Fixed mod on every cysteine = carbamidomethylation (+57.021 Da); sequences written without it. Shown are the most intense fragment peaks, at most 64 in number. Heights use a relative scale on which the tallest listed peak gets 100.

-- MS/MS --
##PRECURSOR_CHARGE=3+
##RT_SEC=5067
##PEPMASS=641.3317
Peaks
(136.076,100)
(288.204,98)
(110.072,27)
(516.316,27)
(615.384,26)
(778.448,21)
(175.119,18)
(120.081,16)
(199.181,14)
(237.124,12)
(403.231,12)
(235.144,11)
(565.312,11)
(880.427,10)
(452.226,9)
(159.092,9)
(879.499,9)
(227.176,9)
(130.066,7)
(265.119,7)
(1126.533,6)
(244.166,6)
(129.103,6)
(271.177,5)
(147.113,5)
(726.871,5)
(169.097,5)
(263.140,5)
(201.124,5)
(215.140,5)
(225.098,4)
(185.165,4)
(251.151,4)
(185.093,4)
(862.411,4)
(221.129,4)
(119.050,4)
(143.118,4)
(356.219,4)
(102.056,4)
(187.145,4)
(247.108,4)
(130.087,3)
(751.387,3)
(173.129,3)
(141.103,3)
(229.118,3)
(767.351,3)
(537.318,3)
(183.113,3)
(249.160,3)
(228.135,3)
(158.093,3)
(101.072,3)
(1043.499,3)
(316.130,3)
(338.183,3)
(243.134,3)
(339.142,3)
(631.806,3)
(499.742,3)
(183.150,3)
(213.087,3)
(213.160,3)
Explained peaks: 102.056 (imm. E), 110.072 (imm. H), 136.076 (imm. Y), 158.093 (y1-NH3), 159.092 (imm. W), 175.119 (y1), 185.165 (internal VL-CO), 201.124 (internal LD-CO), 213.160 (internal VL), 225.098 (internal SH), 228.135 (b2), 229.118 (internal LD), 235.144 (internal YV-CO), 237.124 (internal YT-CO), 247.108 (internal YT-H2O), 251.151 (internal HI), 263.140 (internal YV), 265.119 (internal YT), 271.177 (y2-NH3), 288.204 (y2), 316.130 (internal WE), 338.183 (internal SHI), 339.142 (internal NSH), 403.231 (y3), 452.226 (b4), 516.316 (y4), 537.318 (a5), 565.312 (b5), 615.384 (y5), 751.387 (b6), 778.448 (y6), 879.499 (y7), 880.427 (b7), 1043.499 (b8), 1126.533 (b9-H2O)
Shortlist:
#1 LNSHIWEYTYVLDIR (very strong)
Precursor mass error: -0.1 ppm; Matched intensity: 77%; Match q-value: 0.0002; Precursor neutral mass: 1920.973 Da; Stretches of unproven order: L1-N2, S3-H4

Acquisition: The biological material was derived from Homo sapiens. Proteins were digested with trypsin. Peptides were fragmented with HCD and the spectra were recorded on Q Exactive.